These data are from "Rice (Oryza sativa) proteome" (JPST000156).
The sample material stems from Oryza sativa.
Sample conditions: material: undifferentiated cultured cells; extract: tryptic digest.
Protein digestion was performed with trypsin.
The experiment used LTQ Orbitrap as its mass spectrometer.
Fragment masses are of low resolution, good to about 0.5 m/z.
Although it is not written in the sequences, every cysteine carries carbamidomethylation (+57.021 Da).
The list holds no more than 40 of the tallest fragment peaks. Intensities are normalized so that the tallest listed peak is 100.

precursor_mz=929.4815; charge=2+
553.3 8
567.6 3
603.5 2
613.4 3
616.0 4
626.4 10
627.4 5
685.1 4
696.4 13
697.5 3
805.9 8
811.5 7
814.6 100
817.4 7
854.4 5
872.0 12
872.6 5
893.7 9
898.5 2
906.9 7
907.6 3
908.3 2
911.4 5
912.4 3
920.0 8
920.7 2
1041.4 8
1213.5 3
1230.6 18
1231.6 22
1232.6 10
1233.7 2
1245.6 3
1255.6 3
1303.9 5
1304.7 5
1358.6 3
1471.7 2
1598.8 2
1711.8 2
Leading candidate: DDLRLPTDDTLTNQIK - very high, 99%
Modified residues: none
Molecular formula: C78H132N22O30
Monoisotopic mass: 1856.9480 Da
Precursor error: +0.3 ppm
Explained intensity: 50%
Bonds covered: 9 of 15
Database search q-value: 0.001
Taxon: Oryza sativa
Order taken from the database: L3-R4, P6-T7, T10-L11, T12-Q14
Assignments:
553.3 8 none
567.6 3 none
603.5 2 y5
613.4 3 b5
616.0 4 none
626.4 10 none
627.4 5 none
685.1 4 none
696.4 13 none
697.5 3 none
805.9 8 y14-18^2+ or y14-17^2+
811.5 7 b7
814.6 100 y14^2+
817.4 7 y7
854.4 5 none
872.0 12 y15^2+
872.6 5 none
893.7 9 none
898.5 2 a8
906.9 7 none
907.6 3 none
908.3 2 b8-18
911.4 5 none
912.4 3 none
920.0 8 none
920.7 2 none
1041.4 8 b9
1213.5 3 none
1230.6 18 none
1231.6 22 none
1232.6 10 none
1233.7 2 none
1245.6 3 y11
1255.6 3 b11
1303.9 5 none
1304.7 5 none
1358.6 3 y12
1471.7 2 none
1598.8 2 b14
1711.8 2 b15